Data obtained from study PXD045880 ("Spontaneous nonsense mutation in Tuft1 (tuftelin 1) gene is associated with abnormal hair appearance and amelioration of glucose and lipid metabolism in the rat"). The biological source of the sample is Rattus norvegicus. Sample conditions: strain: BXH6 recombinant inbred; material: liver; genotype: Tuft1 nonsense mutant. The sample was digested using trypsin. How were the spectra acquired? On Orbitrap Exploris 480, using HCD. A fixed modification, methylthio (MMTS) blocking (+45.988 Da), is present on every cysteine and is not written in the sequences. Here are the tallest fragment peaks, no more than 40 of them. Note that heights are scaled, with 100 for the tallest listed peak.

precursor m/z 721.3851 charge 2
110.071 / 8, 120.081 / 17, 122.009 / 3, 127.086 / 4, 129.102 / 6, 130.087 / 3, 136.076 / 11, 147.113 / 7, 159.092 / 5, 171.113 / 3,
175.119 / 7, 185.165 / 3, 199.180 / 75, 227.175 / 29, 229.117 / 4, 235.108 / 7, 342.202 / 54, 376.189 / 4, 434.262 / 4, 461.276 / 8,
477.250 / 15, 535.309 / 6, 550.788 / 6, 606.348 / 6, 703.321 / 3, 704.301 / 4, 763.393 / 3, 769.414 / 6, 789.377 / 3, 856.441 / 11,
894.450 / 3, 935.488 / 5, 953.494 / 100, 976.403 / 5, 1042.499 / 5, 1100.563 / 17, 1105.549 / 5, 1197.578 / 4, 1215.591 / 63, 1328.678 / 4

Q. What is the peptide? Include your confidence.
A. LIDFPSYATSSIK
Probability correct: 99%

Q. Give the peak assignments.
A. [(120.081, "imm F"), (129.102, "y_1-H2O"), (130.087, "y_1-NH3"), (136.076, "imm Y"), (147.113, "y_1"), (199.180, "a_2"), (227.175, "b_2"), (229.117, "int ID"), (235.108, "int YA"), (342.202, "b_3"), (376.189, "int IDF"), (434.262, "y_4"), (477.250, "y_9++"), (535.309, "y_5"), (550.788, "y_10++"), (606.348, "y_6"), (769.414, "y_7"), (856.441, "y_8"), (935.488, "y_9-H2O"), (953.494, "y_9"), (1100.563, "y_10"), (1197.578, "y_11-H2O"), (1215.591, "y_11"), (1328.678, "y_12")]